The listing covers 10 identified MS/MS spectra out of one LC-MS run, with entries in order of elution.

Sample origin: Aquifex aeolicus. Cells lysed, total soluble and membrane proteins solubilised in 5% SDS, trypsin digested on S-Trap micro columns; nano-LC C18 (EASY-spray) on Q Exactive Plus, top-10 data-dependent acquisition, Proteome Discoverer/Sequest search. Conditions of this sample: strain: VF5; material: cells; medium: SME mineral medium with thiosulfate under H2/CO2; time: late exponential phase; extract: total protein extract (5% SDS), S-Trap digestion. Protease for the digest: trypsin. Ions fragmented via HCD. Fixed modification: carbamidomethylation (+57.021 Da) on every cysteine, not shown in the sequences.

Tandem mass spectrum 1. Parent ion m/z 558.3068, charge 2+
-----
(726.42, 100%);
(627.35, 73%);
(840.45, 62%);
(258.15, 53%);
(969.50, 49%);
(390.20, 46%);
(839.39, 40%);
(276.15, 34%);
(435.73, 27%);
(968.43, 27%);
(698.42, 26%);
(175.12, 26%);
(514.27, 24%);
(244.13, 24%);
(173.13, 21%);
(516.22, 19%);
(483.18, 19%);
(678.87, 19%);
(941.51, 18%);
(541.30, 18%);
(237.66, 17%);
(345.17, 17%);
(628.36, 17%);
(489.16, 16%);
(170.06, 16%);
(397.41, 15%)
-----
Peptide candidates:
- RVEELVNEK | near certain, 99%
PTMs: none | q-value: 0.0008 | Protein match: Alanine--tRNA ligase (alaS, O67323) | Observed mass: 1114.599 Da
Annotated peaks: y2+ at 276.15 | y3+ at 390.20 | b4+ at 514.27 | b5+ at 627.35 | b6+ at 726.42 | b7+ at 840.45 | b8+ at 969.50 | y2-H2O+ at 258.15 | y8-H2O+ at 941.51 | a6+ at 698.42

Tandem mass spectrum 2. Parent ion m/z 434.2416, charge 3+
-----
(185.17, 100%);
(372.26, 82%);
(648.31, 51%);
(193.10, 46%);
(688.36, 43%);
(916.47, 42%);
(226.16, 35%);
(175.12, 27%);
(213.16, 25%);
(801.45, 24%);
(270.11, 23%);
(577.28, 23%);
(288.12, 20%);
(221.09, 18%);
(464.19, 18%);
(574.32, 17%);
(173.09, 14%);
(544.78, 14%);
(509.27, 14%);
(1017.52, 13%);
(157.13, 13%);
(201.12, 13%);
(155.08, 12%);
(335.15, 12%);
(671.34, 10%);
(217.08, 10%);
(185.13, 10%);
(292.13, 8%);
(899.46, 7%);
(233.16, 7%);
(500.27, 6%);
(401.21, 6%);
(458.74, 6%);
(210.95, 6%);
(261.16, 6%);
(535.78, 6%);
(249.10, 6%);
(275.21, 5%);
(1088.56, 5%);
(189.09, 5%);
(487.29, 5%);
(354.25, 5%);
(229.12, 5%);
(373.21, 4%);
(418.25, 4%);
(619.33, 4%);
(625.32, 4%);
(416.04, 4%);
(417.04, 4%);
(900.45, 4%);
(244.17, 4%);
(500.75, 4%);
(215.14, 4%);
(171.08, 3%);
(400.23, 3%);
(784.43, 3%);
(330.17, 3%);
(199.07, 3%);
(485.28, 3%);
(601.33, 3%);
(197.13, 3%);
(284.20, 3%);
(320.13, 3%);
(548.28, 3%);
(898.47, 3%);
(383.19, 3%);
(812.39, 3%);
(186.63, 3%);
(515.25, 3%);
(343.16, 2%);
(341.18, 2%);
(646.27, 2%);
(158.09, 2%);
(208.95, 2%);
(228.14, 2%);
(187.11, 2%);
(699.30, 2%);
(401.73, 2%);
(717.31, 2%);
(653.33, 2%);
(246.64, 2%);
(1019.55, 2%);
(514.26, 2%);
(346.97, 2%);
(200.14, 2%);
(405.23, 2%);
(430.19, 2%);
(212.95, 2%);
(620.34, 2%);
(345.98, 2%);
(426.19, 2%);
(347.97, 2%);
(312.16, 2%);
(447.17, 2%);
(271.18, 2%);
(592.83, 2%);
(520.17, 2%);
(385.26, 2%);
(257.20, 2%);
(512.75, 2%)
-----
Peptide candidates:
- VIATDLNSDPKK | near certain, 99%
PTMs: none | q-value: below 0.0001 | Protein match: Thioredoxin reductase (trxB, O66790) | Observed mass: 1299.703 Da
Annotated peaks: y2+ at 275.21 | y3+ at 372.26 | y3++ at 186.63 | y4+ at 487.29 | y5+ at 574.32 | y6+ at 688.36 | y7+ at 801.45 | y8+ at 916.47 | y8++ at 458.74 | y9+ at 1017.52 | y9++ at 509.27 | y10+ at 1088.56 | y10++ at 544.78 | y11++ at 601.33 | b2+ at 213.16 | b3+ at 284.20 | b5+ at 500.27 | y2-H2O+ at 257.20 | y3-H2O+ at 354.25 | y6-NH3+ at 671.34 | y7-NH3+ at 784.43 | y8-H2O+ at 898.47 | y9-NH3++ at 500.75 | y10-H2O++ at 535.78 | a2+ at 185.17 | int AT-H2O at 155.08 | int IA-CO at 157.13 | int AT at 173.09 | int IA at 185.13 | int TD-CO at 189.09 | int TD-H2O at 199.07 | int LN-CO at 200.14 | int DL-CO at 201.12 | int TD at 217.08 | int PK at 226.16 | int LN at 228.14 | int DL at 229.12 | int ATD-H2O at 270.11 | int ATD at 288.12 | int TDL-H2O at 312.16 | int TDL at 330.17 | int DPK at 341.18 | int DLN at 343.16 | int DLNS at 430.19

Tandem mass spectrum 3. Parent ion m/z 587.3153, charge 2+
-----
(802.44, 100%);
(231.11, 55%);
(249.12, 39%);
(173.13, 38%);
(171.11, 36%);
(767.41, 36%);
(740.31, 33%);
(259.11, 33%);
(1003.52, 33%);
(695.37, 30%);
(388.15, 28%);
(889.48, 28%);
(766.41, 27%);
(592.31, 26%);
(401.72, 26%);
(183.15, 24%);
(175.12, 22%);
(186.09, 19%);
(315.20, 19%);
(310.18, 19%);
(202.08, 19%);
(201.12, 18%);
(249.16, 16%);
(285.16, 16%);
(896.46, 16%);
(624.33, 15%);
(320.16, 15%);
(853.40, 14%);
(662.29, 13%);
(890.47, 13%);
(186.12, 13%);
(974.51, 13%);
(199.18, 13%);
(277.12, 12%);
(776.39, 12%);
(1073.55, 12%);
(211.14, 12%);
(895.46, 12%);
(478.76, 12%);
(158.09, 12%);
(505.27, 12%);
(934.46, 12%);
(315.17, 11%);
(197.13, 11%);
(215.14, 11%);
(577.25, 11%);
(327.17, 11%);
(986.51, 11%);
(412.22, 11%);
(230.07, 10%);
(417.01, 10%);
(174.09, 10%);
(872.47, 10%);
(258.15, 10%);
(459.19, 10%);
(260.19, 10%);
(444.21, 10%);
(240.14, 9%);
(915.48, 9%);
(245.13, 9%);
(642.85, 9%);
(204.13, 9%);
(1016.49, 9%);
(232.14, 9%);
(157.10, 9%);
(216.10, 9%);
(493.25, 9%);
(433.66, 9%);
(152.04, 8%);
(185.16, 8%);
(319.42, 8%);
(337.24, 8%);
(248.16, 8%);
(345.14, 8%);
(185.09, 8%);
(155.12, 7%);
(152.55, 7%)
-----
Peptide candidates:
- GINSPLSSSVGR | near certain, 99%
PTMs: none | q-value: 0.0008 | Protein match: Carbamoyltransferase (hypF, O66902) | Observed mass: 1172.616 Da
Annotated peaks: y1+ at 175.12 | y2+ at 232.14 | y5+ at 505.27 | y6+ at 592.31 | y8+ at 802.44 | y8++ at 401.72 | y9+ at 889.48 | y10+ at 1003.52 | b2+ at 171.11 | b3+ at 285.16 | y1-NH3+ at 158.09 | y10-H2O++ at 493.25 | int INS at 315.17 | int INSP at 412.22
Probably co-isolated: EFEAATNVYK [z=2] - b2+ at 277.12 | y2+ at 310.18 | y5+ at 624.33 | y6+ at 695.37 | y7+ at 766.41 | y8+ at 895.46

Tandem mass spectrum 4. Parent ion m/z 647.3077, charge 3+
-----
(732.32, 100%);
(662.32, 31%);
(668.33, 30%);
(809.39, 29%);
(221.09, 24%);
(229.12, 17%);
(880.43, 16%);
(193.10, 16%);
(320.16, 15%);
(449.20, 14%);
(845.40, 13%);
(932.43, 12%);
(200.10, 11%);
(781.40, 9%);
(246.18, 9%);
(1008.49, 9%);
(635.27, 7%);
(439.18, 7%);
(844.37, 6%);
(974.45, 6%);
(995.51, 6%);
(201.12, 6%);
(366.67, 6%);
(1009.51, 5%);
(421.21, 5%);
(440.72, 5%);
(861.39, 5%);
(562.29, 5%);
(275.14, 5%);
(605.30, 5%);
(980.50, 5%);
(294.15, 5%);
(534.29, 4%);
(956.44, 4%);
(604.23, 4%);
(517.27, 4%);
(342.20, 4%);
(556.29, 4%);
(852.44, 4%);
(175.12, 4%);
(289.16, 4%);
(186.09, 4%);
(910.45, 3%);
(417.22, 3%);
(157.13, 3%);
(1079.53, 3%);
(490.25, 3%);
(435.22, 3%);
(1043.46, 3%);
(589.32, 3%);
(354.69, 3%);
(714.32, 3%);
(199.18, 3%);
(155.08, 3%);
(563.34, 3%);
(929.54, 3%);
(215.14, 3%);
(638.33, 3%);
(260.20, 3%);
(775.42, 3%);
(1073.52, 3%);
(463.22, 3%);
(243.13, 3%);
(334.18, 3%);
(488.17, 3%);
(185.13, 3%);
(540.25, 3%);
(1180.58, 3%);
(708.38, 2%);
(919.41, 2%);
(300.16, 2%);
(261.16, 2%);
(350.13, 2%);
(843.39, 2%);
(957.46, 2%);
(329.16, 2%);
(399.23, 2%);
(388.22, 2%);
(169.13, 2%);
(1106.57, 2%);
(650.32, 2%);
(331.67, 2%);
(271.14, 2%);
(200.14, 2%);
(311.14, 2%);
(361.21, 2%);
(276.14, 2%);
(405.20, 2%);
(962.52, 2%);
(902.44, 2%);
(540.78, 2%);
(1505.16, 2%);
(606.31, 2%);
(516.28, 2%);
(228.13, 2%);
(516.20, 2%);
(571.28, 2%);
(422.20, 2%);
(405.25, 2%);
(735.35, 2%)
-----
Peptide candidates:
- RGDLYGFAQAQAGDEDVK | near certain, 99%
PTMs: none | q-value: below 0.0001 | Protein match: Uncharacterized protein aq_1241 (aq_1241, O67286) | Observed mass: 1938.901 Da
Annotated peaks: y2+ at 246.18 | y3+ at 361.21 | y4+ at 490.25 | y8+ at 861.39 | y9+ at 932.43 | b3+ at 329.16 | b5+ at 605.30 | b6++ at 331.67 | b7+ at 809.39 | b7++ at 405.20 | b8+ at 880.43 | b8++ at 440.72 | b9+ at 1008.49 | b10+ at 1079.53 | b13++ at 668.33 | y8-NH3+ at 844.37 | y10-NH3+ at 1043.46 | b5-H2O++ at 294.15 | a7+ at 781.40 | a8+ at 852.44 | a9+ at 980.50 | int AQA at 271.14 | int GFA at 276.14 | int LYG at 334.18
Probably co-isolated: GYVELPPEDM[+15.9949]K [z=2] - b2+ at 221.09 | b3+ at 320.16 | b4+ at 449.20 | b5+ at 562.29 | y5+ at 635.27 | y6+ at 732.32 | y7+ at 845.40 | y8+ at 974.45 | y9+ at 1073.52

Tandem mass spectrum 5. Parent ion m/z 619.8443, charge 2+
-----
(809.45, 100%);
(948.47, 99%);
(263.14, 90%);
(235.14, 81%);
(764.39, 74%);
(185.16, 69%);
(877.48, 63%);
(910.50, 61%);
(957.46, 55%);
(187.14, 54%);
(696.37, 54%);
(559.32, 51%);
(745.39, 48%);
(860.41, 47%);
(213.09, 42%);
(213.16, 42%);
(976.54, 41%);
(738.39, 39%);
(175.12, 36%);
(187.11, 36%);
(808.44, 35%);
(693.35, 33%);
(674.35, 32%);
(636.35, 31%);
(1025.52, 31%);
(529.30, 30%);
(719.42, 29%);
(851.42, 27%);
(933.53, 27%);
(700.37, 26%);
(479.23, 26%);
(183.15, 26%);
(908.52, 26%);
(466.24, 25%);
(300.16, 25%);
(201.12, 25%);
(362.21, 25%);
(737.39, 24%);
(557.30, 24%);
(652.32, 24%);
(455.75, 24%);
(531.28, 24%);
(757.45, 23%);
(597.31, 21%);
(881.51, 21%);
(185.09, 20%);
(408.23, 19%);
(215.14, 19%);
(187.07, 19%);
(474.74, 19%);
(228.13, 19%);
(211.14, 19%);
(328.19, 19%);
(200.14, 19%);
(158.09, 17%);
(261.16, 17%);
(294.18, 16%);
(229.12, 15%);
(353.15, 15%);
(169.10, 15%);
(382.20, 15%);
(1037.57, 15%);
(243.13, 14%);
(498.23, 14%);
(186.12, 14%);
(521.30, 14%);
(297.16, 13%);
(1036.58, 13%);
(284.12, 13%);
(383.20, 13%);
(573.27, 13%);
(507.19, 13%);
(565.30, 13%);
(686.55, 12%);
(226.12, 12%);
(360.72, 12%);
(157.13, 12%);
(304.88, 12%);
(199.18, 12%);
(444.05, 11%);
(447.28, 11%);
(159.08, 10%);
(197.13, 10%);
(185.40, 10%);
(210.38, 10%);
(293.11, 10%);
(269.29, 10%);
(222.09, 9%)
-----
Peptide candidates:
- VYVLAGDINFK | near certain, 99%
PTMs: none | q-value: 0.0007 | Protein match: CBS domain-containing protein (aq_040, O66456) | Observed mass: 1237.674 Da
Annotated peaks: y2+ at 294.18 | y3+ at 408.23 | y4+ at 521.30 | y6+ at 693.35 | y7+ at 764.39 | y8+ at 877.48 | y9+ at 976.54 | b2+ at 263.14 | b3+ at 362.21 | b7-H2O+ at 700.37 | a2+ at 235.14

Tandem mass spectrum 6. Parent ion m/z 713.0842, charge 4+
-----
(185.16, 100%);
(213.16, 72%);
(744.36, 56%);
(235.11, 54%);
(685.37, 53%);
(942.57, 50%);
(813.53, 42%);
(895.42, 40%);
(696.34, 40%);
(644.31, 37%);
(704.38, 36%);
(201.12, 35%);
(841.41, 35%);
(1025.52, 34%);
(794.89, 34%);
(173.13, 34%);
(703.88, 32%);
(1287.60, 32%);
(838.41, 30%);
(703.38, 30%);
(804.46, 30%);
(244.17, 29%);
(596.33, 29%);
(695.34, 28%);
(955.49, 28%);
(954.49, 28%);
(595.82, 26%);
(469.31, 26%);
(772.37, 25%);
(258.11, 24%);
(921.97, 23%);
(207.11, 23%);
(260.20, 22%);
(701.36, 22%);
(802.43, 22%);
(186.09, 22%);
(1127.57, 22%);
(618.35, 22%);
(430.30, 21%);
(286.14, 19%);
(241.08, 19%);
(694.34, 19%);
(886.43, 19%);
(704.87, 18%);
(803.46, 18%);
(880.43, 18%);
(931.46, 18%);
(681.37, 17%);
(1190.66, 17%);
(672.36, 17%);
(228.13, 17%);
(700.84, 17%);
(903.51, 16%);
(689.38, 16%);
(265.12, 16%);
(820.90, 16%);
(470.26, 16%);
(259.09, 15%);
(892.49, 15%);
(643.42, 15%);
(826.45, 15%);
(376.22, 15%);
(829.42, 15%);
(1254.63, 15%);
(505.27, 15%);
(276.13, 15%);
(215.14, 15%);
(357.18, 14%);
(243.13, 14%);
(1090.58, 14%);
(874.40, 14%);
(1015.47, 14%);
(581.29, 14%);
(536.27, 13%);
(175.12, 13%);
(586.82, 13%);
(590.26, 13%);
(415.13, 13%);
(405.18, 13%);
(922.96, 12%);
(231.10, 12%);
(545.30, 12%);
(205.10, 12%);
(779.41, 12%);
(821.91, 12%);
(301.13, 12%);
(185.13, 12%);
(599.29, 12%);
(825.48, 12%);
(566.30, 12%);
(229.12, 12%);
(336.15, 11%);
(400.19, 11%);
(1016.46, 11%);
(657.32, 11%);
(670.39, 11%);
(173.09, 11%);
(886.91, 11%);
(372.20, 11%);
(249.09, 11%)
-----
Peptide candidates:
- LVFGAEGQEENSTSICTAEHALETQK | near certain, 99%
PTMs: only the fixed ones | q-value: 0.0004 | Protein match: Sulfide-quinone reductase (sqr, O67931) | Observed mass: 2848.308 Da
Annotated peaks: y3+ at 376.22 | y4+ at 505.27 | y5+ at 618.35 | y6+ at 689.38 | y7+ at 826.45 | y8+ at 955.49 | y10+ at 1127.57 | y11+ at 1287.60 | y11++ at 644.31 | y12++ at 700.84 | y13++ at 744.36 | y14++ at 794.89 | y15++ at 838.41 | y16++ at 895.42 | b2+ at 213.16 | b9+ at 931.46 | y6-NH3+ at 672.36 | y16-H2O++ at 886.43 | y16-NH3++ at 886.91 | y18-H2O++ at 1015.47 | a2+ at 185.16 | int GAE at 258.11 | int FGA at 276.13 | int FGAE at 405.18
Probably co-isolated: GIDIALFSAGGSTSK [z=2] - b3+ at 286.14 | b5+ at 470.26 | y6+ at 536.27 | y8+ at 694.34 | y9+ at 841.41 | y10+ at 954.49 | y11+ at 1025.52

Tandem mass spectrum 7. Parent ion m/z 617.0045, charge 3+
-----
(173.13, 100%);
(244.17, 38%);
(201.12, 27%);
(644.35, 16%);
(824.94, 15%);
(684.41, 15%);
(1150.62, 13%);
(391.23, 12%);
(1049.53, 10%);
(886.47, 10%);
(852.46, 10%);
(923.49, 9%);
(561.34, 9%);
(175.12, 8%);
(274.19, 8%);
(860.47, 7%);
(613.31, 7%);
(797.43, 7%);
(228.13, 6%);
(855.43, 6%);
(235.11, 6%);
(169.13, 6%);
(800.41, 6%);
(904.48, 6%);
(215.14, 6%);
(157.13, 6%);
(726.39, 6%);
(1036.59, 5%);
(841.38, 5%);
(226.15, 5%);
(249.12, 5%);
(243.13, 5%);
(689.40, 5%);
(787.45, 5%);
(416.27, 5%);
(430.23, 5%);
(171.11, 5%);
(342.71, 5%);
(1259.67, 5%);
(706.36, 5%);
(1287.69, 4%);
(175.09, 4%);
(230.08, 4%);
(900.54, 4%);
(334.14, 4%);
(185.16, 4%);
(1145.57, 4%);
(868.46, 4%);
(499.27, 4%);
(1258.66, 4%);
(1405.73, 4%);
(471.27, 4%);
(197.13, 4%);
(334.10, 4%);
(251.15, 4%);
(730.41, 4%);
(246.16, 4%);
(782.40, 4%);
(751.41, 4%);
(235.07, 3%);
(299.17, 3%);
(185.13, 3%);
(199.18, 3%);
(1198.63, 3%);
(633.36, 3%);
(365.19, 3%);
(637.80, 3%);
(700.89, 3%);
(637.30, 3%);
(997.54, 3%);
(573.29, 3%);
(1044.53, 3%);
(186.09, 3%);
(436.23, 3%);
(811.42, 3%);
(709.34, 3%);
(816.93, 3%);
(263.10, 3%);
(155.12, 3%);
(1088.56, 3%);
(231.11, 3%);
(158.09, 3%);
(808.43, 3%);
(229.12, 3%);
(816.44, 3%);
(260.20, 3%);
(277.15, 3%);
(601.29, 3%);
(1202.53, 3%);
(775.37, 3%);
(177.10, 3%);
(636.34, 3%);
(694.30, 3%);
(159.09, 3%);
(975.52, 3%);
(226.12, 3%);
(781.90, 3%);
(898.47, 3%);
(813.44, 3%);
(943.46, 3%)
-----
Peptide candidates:
- TVFTIHNLAYQGLFPK | near certain, 99%
PTMs: none | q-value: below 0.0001 | Protein match: Glycogen synthase (glgA, O66935) | Observed mass: 1847.992 Da
Annotated peaks: y2+ at 244.17 | y3+ at 391.23 | y5+ at 561.34 | y6+ at 689.40 | y7+ at 852.46 | y8+ at 923.49 | y9+ at 1036.59 | y10+ at 1150.62 | y11+ at 1287.69 | y11++ at 644.35 | y12++ at 700.89 | y13++ at 751.41 | y14++ at 824.94 | b2+ at 201.12 | b7+ at 813.44 | b9+ at 997.54 | b9++ at 499.27 | y2-H2O+ at 226.15 | y14-NH3++ at 816.44 | a2+ at 173.13 | int LA-CO at 157.13 | int QG-CO at 158.09 | int GL at 171.11 | int LA at 185.13 | int QG at 186.09 | int TI-H2O at 197.13 | int TI at 215.14 | int NL at 228.13 | int FT-H2O at 231.11 | int AY at 235.11 | int FT at 249.12 | int IH at 251.15 | int NLA at 299.17 | int IHN at 365.19

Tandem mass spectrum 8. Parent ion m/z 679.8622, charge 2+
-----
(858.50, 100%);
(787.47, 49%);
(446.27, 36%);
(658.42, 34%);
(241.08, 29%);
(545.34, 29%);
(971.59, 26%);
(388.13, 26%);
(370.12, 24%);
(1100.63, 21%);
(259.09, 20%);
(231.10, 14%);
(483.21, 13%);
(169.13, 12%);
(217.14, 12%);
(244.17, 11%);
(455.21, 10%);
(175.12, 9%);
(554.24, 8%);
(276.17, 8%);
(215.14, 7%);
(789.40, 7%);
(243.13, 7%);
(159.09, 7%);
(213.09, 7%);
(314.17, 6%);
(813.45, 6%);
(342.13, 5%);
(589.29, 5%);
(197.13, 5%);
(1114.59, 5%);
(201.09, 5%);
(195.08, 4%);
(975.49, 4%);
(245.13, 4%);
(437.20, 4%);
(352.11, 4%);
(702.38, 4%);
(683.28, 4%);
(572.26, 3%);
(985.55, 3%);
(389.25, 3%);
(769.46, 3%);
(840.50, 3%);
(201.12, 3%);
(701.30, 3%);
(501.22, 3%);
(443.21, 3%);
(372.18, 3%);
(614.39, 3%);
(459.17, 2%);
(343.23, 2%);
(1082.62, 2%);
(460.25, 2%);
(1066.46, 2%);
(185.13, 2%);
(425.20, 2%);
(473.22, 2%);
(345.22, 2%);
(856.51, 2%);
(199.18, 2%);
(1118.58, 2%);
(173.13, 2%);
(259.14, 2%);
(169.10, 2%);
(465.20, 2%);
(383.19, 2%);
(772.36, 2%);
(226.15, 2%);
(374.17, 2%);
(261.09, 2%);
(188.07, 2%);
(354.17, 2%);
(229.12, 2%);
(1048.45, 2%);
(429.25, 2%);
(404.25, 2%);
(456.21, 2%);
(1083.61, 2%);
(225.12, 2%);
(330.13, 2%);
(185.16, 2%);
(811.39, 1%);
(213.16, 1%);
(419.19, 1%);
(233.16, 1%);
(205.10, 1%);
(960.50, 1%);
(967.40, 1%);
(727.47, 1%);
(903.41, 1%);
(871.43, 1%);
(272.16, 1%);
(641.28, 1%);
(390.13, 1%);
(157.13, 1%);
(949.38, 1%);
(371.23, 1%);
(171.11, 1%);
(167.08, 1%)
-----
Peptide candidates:
- LMEEELSALVPK | very likely, 90%
PTMs: none | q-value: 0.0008 | Protein match: TolQ-like protein (tolQ, O67795) | Observed mass: 1357.710 Da
Annotated peaks: y2+ at 244.17 | y3+ at 343.23 | y6+ at 614.39 | y7+ at 727.47 | y8+ at 856.51 | y9+ at 985.55 | y10+ at 1114.59 | b2+ at 245.13 | b3+ at 374.17 | b8+ at 903.41 | y2-H2O+ at 226.15 | a2+ at 217.14

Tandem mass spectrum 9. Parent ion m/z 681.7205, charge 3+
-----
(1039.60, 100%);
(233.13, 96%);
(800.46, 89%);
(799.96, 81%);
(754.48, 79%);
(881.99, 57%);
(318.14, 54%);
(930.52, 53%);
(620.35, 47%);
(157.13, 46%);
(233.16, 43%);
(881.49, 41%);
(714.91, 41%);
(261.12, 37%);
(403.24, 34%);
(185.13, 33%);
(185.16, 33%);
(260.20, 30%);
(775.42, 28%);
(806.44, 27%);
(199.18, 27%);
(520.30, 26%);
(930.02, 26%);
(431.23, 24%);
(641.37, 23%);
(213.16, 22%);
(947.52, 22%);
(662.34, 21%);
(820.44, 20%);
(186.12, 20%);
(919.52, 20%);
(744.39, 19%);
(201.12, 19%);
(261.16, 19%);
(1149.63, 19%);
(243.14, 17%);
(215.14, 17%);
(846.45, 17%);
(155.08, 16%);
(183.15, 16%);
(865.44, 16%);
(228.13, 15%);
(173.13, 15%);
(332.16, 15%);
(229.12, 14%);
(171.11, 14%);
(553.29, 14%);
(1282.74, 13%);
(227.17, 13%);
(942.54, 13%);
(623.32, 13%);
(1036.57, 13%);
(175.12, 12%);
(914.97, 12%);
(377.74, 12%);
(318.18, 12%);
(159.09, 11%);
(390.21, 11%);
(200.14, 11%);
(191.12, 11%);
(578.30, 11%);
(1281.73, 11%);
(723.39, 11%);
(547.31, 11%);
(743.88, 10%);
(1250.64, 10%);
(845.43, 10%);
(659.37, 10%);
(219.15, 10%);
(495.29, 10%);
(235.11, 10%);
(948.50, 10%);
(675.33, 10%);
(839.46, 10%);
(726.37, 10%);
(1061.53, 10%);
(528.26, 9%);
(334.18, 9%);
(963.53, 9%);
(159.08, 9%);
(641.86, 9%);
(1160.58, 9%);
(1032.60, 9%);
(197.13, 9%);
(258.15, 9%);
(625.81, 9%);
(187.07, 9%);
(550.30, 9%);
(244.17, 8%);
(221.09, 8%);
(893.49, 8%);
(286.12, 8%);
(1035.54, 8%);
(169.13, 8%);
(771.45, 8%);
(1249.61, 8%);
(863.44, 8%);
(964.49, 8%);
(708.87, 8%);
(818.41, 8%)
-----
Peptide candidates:
- LAPYGLFGGKPGMPGINLIK | near certain, 99%
PTMs: none | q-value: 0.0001 | Protein match: N-methylhydantoinase B (hyuB, O67754) | Observed mass: 2042.140 Da
Annotated peaks: y2+ at 260.20 | y4++ at 244.17 | y7+ at 754.48 | y7++ at 377.74 | y9+ at 942.54 | y10+ at 1039.60 | y10++ at 520.30 | y13+ at 1281.73 | y13++ at 641.37 | y14++ at 714.91 | y15++ at 771.45 | y16++ at 799.96 | y17++ at 881.49 | y18++ at 930.02 | y18+++ at 620.35 | b2+ at 185.13 | a2+ at 157.13 | int GGK at 243.14 | int PGM at 286.12 | int PYG at 318.14 | int GLF at 318.18 | int APY at 332.16 | int YGL at 334.18 | int FGGK at 390.21 | int PYGL at 431.23 | int PGINL at 495.29 | int PYGLF at 578.30 | y16++ isotope at 800.46 | y17++ isotope at 881.99 | y18++ isotope at 930.52 | y13+ isotope at 1282.74

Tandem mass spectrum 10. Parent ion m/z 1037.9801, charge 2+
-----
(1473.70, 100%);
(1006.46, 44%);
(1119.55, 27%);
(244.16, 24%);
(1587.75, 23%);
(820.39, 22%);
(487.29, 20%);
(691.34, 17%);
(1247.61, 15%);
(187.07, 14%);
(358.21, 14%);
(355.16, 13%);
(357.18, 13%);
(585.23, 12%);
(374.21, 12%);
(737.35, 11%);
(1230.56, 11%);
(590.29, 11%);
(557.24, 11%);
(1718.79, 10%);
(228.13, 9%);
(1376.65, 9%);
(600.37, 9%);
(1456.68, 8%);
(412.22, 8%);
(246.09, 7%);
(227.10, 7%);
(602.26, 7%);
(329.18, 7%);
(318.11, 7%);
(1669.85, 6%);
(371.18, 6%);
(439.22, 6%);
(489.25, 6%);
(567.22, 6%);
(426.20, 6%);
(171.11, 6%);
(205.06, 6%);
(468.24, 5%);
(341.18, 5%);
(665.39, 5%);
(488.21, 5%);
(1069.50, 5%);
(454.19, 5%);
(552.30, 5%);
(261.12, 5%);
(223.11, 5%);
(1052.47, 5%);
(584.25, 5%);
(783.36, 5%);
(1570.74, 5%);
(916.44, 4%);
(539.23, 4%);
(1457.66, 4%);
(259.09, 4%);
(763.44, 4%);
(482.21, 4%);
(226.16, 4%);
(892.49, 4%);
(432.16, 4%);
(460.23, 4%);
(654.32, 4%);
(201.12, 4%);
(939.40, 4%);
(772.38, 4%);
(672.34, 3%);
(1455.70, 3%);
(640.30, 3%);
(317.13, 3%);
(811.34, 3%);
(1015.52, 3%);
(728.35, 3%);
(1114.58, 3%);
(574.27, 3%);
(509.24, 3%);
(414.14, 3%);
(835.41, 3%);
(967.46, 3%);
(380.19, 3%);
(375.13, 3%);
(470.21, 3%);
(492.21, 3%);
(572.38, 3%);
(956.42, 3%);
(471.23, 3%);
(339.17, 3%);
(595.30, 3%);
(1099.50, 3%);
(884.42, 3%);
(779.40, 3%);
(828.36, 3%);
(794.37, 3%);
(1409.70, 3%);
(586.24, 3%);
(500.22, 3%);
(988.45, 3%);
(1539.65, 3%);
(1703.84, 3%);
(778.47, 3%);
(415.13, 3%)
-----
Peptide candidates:
- GLGEMNPEQLWETTMNPK | near certain, 99%
PTMs: none | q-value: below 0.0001 | Protein match: Type 2 topoisomerase subunit B (gyrB, O67137) | Observed mass: 2073.946 Da
Annotated peaks: y2+ at 244.16 | y3+ at 358.21 | y4+ at 489.25 | y5+ at 590.29 | y6+ at 691.34 | y7+ at 820.39 | y8+ at 1006.46 | y9+ at 1119.55 | y10+ at 1247.61 | y11+ at 1376.65 | y12+ at 1473.70 | y12++ at 737.35 | y13+ at 1587.75 | y13++ at 794.37 | y14+ at 1718.79 | b2+ at 171.11 | b3+ at 228.13 | b4+ at 357.18 | b5+ at 488.21 | b6+ at 602.26 | b8+ at 828.36 | b9+ at 956.42 | b10+ at 1069.50 | y2-H2O+ at 226.16 | y3-NH3+ at 341.18 | y8-H2O+ at 988.45 | y12-H2O+ at 1455.70 | y12-NH3+ at 1456.68 | y12-H2O++ at 728.35 | b4-H2O+ at 339.17 | b5-H2O+ at 470.21 | b6-H2O+ at 584.25 | b6-NH3+ at 585.23 | b10-NH3+ at 1052.47 | a4+ at 329.18 | a6+ at 574.27 | int GE at 187.07 | int PE at 227.10 | int MN at 246.09 | int GEM at 318.11 | int PEQ at 355.16 | int EMN at 375.13 | int GEMN at 432.16 | int PEQL at 468.24 | int PEQLW at 654.32